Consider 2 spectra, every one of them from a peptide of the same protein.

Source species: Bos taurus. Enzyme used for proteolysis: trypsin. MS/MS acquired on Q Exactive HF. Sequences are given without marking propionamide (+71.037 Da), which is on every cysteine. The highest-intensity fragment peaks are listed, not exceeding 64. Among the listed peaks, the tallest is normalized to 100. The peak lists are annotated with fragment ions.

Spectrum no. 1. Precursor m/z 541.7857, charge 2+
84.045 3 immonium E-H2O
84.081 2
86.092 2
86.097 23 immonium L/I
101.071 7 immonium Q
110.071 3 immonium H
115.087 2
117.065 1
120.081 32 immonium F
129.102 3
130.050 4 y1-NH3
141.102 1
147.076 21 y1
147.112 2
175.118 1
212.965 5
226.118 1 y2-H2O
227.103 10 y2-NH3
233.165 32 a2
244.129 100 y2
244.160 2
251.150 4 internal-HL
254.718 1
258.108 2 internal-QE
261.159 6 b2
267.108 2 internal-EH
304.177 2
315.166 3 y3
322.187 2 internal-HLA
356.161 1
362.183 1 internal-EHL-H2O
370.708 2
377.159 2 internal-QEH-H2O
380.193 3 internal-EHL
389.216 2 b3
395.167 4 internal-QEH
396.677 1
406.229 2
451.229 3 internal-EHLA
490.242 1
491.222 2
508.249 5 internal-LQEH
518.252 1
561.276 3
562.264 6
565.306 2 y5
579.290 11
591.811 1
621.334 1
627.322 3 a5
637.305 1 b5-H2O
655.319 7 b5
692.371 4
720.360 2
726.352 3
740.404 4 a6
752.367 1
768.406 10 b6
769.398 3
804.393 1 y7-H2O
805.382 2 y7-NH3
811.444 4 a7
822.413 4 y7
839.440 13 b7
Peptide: FLQEHLAPQ
How sure: almost certain

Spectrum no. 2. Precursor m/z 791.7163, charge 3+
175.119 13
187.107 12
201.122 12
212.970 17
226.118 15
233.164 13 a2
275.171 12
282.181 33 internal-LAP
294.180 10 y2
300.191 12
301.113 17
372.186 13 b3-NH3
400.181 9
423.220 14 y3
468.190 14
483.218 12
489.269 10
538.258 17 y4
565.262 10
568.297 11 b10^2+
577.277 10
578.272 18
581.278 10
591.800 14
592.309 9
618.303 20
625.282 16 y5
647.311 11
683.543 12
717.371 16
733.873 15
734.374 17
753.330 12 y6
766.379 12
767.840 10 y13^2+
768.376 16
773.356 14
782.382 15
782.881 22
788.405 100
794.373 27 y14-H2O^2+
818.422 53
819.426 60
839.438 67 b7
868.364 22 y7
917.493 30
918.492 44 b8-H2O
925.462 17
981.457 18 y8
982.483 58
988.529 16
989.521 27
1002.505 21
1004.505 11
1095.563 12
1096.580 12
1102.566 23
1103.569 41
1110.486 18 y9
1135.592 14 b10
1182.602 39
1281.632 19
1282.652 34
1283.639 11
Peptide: FLQEHLAPQAQEIDQSN(+0.98)EFK
How sure: almost certain

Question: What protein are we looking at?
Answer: Isovaleryl-CoA dehydrogenase, mitochondrial (IVD, Q3SZI8).

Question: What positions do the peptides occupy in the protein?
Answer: FLQEHLAPQ (59-67), FLQEHLAPQAQEIDQSNEFK (59-78).

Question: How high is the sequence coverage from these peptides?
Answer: That is 20 of 426 residues, so 5%.